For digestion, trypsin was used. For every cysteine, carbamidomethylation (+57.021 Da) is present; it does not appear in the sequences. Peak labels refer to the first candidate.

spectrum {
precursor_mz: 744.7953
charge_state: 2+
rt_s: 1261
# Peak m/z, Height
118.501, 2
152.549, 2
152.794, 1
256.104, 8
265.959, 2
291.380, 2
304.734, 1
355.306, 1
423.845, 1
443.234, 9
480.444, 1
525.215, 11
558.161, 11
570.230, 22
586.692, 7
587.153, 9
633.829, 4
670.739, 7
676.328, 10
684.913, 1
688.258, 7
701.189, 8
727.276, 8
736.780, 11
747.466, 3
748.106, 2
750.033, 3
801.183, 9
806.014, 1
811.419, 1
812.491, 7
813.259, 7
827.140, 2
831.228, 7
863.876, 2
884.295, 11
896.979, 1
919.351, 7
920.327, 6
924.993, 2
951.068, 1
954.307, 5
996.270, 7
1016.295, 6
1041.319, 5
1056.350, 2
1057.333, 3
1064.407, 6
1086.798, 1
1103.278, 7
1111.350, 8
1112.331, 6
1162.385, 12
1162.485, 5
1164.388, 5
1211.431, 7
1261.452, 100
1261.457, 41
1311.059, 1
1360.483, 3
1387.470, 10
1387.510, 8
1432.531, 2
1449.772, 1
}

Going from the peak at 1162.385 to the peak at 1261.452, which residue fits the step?
Gap: 99.067 | Match: valine (V) | Residue mass: 99.068

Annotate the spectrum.
558.161 = internal-Y[Phospho]NEA, 570.230 = b4, 676.328 = y7, 688.258 = y11++, 813.259 = b5, 919.351 = y8, 1056.350 = b7, 1162.385 = y9, 1261.452 = y10

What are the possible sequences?
INVY[Phospho]Y[Phospho]NEATGGK [99%]

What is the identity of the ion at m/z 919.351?
Peak at m/z 919.351, assigned y8: the last 8 residues (YNEATGGK), charge 1+.

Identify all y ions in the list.
y7, y8, y9, y10 and y11.